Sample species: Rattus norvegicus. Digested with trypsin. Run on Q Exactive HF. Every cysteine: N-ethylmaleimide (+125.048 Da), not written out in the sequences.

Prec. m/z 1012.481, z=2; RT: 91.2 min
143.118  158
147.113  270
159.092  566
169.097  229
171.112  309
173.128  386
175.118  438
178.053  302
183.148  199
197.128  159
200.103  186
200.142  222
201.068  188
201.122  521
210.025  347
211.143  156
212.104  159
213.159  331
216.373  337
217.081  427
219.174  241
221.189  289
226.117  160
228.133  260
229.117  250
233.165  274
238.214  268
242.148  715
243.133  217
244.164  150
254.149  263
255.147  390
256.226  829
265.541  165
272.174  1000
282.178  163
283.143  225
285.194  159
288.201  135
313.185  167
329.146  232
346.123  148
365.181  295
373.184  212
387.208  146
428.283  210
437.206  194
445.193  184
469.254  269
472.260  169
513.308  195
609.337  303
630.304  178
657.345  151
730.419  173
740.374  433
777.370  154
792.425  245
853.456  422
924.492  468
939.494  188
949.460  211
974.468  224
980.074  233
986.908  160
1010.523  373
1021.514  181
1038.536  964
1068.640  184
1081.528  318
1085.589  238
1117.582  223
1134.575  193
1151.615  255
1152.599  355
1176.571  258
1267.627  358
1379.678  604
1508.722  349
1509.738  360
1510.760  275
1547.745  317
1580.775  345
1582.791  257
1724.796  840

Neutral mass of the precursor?
(m/z − 1.00728) × 2 = 2022.947 Da.

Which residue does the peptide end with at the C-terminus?
R, that is, arginine.

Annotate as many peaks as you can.
y_1 +R (175.118); y_5 (609.337); y_6 +M (740.374); y_7 +I (853.456); y_8 +A (924.492); y_9 +N (1038.536); y_10 +I (1151.615); y_11 +C (1379.678); y_12 +E (1508.722); y_14 +SE (1724.796); y_9-NH3 (1021.514); a_2 (272.174); internal SEE (346.123); imm W (159.092); y_12 isotope (1509.738)

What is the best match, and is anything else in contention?
WLSEECINAIMSFVTR, near certain